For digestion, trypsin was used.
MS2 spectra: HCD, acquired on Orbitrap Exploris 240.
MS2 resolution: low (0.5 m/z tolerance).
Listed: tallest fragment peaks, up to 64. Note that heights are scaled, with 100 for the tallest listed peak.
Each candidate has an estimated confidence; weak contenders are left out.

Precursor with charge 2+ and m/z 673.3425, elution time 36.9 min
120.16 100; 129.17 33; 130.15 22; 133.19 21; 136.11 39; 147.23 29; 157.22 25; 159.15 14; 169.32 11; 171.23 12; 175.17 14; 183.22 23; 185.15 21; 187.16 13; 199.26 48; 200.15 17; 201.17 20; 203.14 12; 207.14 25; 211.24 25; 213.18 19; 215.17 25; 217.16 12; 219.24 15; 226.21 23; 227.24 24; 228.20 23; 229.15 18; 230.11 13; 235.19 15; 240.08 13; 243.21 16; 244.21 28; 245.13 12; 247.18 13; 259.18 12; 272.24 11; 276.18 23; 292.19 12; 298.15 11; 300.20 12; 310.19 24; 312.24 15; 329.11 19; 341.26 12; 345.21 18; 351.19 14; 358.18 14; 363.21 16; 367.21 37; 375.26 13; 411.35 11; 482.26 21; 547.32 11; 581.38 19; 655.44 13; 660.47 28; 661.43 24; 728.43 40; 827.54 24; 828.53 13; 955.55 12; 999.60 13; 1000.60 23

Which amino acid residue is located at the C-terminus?
That is lysine (K).

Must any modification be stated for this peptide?
Modifications to report: none.

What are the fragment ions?
y1 +K = 147.23, y2 +Y = 310.19, y3 +G = 367.21, y4 +D = 482.26, y5 +V = 581.38, y6 +F = 728.43, y7 +V = 827.54, y8 +Q = 955.55, b2 +VG = 157.22, b3 +S = 244.21, y2-H2O = 292.19, b3-H2O = 226.21, a2 = 129.17, a4 = 363.21, F immonium = 120.16, Y immonium = 136.11, y7 isotope = 828.53

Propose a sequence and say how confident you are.
VGSFQVFVDGYK (99%)

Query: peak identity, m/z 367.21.
m/z 367.21 = y3; the last 3 residues (GYK), charge 1+.

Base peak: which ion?
At m/z 120.16: F immonium, corresponding to the immonium ion of phenylalanine.